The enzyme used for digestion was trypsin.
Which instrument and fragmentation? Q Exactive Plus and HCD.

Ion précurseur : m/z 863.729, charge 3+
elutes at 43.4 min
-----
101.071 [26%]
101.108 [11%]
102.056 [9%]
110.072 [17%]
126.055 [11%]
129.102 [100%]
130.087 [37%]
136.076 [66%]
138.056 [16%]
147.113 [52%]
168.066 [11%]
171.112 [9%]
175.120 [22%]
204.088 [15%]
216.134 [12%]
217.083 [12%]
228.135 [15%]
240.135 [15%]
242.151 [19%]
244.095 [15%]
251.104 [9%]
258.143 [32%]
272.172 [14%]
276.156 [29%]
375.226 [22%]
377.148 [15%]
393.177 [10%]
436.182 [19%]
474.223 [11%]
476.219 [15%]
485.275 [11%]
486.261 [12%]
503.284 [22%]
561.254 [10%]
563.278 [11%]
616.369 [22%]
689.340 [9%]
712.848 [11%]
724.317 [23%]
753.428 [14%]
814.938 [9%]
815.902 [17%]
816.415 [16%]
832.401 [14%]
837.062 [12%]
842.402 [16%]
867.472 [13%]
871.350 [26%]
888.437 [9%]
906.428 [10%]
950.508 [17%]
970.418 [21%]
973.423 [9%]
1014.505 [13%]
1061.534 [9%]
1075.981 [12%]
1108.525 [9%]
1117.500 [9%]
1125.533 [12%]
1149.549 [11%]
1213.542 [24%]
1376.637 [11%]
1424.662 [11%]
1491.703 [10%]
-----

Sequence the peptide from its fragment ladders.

Given a precursor m/z of 863.729 and a charge of 3+, the neutral mass equals 2588.165 Da.

With water plus a proton (19.018) as the starting point, the y ladder from the C-terminus reads:
y1 147.113: +128.095 = K
y2 276.156: +129.043 = E
y3 375.226: +99.070 = V
y4 503.284: +128.058 = Q
y5 616.369: +113.085 = L/I
y6 753.428: +137.059 = H
y7 867.472: +114.044 = N
y8 1014.505: +147.033 = M(+15.99)
y? 1491.703: +477.198 = a stretch that the mass alone does not identify
From the last y ion up to MH+: 1097.47 = a stretch that the mass alone does not identify

The b series goes from the N-terminus, and its starting value is a proton (1.007):
b2 216.134: +215.127 = tentatively K + S, order unknown
b4 474.223: +258.089 = a mass that would fit E + E
b5 561.254: +87.031 = S
b6 724.317: +163.063 = Y
b7 871.350: +147.033 = M(+15.99)
b8 970.418: +99.068 = V

Across the two ladders, b 970.418 to the complement of y 1491.703: 128.06 = Q

Partial sequence: [215.127 Da][258.089 Da]SYM(+15.99)VQ[477.198 Da]M(+15.99)NHLQVEK. Leu and Ile weigh the same, so both are written L.

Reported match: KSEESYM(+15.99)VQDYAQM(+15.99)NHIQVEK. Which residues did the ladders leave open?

KS accounts for the 215.127 gap (calc. 215.127).
EE accounts for the 258.089 gap (calc. 258.085).
DYAQ accounts for the 477.198 gap (calc. 477.186).
Its calculated mass is 2588.152 Da, and the precursor gives 2588.165.

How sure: high
Marked peaks: 147.113 y1 | 276.156 y2 | 375.226 y3 | 503.284 y4 | 616.369 y5 | 753.428 y6 | 867.472 y7 | 1014.505 y8 | 1491.703 y12 | 216.134 b2 | 474.223 b4 | 561.254 b5 | 724.317 b6 | 871.350 b7 | 436.182 b7^2 | 970.418 b8 | 129.102 y1-H2O | 130.087 y1-NH3 | 258.143 y2-H2O | 485.275 y4-H2O | 486.261 y4-NH3 | 950.508 y8-CH4SO | 1125.533 y9-NH3 | 563.278 y9-NH3^2 | 906.428 b8-CH4SO | 101.108 a1 | 217.083 internal-SE | 228.135 internal-VQ | 242.151 internal-IQ | 244.095 internal-QD | 251.104 internal-SY | 101.071 imm(Q) | 102.056 imm(E) | 110.072 imm(H) | 136.076 imm(Y)